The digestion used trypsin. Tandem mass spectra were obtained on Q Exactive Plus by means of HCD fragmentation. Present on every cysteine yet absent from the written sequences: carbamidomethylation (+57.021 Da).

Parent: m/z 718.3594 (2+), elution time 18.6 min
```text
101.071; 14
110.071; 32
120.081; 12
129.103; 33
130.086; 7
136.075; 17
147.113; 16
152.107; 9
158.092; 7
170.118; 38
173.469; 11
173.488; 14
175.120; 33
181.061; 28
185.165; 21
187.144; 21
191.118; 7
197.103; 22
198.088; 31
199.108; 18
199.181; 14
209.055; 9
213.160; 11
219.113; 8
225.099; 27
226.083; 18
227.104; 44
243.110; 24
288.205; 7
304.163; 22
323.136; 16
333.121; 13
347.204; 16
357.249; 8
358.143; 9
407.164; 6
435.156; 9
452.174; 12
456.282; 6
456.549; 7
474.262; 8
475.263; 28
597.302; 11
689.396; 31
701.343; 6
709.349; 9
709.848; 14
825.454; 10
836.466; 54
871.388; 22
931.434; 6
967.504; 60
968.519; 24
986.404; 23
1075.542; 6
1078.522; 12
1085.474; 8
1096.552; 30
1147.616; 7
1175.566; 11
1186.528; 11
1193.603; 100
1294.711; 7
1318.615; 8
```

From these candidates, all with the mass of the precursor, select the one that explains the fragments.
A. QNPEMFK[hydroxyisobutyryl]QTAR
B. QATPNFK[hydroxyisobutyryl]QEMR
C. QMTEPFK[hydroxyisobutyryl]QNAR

QNPEMFK[hydroxyisobutyryl]QTAR, listed as A. In terms of matched b and y ions, the counts are 10 for A, 1 for B and 2 for C.

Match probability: 90%
Peak labels:
m/z 101.071: a_1
m/z 120.081: imm F
m/z 158.092: y_1-17
m/z 175.120: y_1
m/z 199.108: int. PE-28
m/z 225.099: b_2-18
m/z 226.083: b_2-17
m/z 227.104: int. PE
m/z 243.110: b_2
m/z 323.136: b_3-17
m/z 347.204: y_3
m/z 358.143: int. PEM
m/z 452.174: b_4-17
m/z 475.263: y_4
m/z 597.302: y_9^2
m/z 689.396: y_5
m/z 709.349: precursor-18^2
m/z 709.848: precursor-17^2
m/z 836.466: y_6
m/z 967.504: y_7
m/z 1078.522: y_8-18
m/z 1096.552: y_8
m/z 1193.603: y_9